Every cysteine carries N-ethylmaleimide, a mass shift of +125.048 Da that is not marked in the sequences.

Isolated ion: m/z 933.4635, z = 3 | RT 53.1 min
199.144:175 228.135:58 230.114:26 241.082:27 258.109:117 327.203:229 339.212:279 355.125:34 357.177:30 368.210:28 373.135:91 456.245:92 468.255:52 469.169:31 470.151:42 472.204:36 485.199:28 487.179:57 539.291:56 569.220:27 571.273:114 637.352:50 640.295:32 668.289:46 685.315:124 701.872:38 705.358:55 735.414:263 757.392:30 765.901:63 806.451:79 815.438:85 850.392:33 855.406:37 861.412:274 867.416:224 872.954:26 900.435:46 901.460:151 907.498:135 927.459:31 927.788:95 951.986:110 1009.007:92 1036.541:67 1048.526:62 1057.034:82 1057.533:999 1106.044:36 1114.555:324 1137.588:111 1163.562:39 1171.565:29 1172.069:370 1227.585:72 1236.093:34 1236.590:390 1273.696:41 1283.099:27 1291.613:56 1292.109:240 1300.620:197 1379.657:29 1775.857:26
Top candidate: VVQEDNPNTGDVQEK[Label:13C(6)15N(2)]TETAPVAEPSK[Label:13C(6)15N(2)], probability 99%
Mods: a heavy SILAC label on K15 and a heavy SILAC label on K26
Calculated mass: 2797.3589 Da
Mass error: +3.5 ppm
Intensity explained: 89%
Backbone bonds with an ion: 22 of 25
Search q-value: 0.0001
From protein: Signal recognition particle subunit SRP68 (Srp68, Q9VSS2)
Precursor neutral mass: 2797.369 Da
Residues whose order the peaks leave open: P20-V21, P24-K26
Fragment annotation: b(2) (199.144), int VQ (228.135), int QE-CO (230.114), int QE (258.109), b(3) (327.203), y(3) (339.212), int QED-H2O (355.125), int VQE (357.177), y(7)^2 (368.210), int QED (373.135), b(4) (456.245), y(4) (468.255), int VQED (472.204), int PNTGD (485.199), int QEDN (487.179), y(5) (539.291), b(5) (571.273), y(12)^2 (637.352), b(6)-NH3 (668.289), b(6) (685.315), y(13)^2 (701.872), y(7) (735.414), y(14)-NH3^2 (757.392), y(14)^2 (765.901), y(8) (806.451), y(15)^2 (815.438), y(24)^3 (867.416), y(16)^2 (872.954), y(25)^3 (900.435), y(17)^2 (901.460), y(9) (907.498), parent-H2O^3 (927.459), parent-NH3^3 (927.788), y(18)^2 (951.986), y(19)^2 (1009.007), y(10) (1036.541), y(20)-H2O^2 (1048.526), y(20)^2 (1057.533), y(21)-NH3^2 (1106.044), y(21)^2 (1114.555), y(11) (1137.588), y(22)-NH3^2 (1163.562), y(22)^2 (1172.069), y(23)-H2O^2 (1227.585), y(23)^2 (1236.590), y(12) (1273.696), y(24)-H2O^2 (1291.613), y(24)-NH3^2 (1292.109), y(24)^2 (1300.620)

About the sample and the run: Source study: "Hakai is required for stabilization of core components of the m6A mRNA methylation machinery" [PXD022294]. Biological source: Drosophila melanogaster. Proteolysis was carried out with trypsin. The measurements used Q Exactive Plus as the mass spectrometer and HCD for fragmentation.